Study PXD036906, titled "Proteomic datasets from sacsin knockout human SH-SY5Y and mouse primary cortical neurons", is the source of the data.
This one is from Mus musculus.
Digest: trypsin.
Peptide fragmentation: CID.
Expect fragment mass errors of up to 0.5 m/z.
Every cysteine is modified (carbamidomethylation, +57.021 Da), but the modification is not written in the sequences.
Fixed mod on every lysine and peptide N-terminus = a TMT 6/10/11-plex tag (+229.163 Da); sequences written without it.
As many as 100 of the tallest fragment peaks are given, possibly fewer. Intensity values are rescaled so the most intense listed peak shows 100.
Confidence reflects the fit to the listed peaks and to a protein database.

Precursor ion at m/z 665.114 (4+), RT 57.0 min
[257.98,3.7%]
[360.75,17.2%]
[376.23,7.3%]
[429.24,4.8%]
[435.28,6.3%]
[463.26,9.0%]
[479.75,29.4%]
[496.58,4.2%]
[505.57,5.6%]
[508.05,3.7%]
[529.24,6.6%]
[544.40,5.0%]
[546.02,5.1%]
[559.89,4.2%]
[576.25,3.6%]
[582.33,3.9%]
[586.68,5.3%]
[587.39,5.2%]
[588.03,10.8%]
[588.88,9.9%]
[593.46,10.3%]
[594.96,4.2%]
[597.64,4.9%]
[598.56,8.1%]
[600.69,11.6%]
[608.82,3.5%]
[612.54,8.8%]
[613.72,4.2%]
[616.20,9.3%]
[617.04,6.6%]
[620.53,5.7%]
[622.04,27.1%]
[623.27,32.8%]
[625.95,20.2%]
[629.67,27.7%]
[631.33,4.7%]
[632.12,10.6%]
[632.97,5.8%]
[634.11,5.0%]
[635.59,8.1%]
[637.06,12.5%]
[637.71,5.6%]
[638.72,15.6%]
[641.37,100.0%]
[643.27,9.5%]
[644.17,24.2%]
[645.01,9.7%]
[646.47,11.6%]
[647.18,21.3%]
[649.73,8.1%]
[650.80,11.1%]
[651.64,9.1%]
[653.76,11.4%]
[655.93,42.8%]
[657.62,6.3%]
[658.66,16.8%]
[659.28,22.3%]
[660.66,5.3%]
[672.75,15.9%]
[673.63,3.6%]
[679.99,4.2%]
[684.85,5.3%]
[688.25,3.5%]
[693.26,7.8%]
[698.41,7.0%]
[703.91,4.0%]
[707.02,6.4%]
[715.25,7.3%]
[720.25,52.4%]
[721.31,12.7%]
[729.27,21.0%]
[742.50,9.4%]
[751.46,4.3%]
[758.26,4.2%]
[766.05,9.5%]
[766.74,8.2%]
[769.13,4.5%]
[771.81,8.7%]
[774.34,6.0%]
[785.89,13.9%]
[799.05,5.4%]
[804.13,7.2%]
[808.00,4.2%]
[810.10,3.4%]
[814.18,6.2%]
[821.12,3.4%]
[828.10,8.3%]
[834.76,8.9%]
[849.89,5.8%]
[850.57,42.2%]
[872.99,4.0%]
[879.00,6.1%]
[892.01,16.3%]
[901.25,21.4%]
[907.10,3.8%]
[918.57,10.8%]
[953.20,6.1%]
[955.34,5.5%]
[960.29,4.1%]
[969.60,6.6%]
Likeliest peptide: RQTETSLEAVLLETHPCSK - 99%
Elemental formula: C108[13C]8H195N29[15N]2O37S | Bond coverage: 10 of 18 | Order taken from the database: R1-E8, A9-V10
What each peak is:
y4 720.25
b13++ 850.57
y3 623.27
b14++ 901.25
b11++ 729.27
y4++ 360.75
b10++ 672.75
b12++ 785.89
y4 iso1 721.31
b8++ 588.03
y11++ 742.50
y2 463.26
y1 376.23
a3 587.39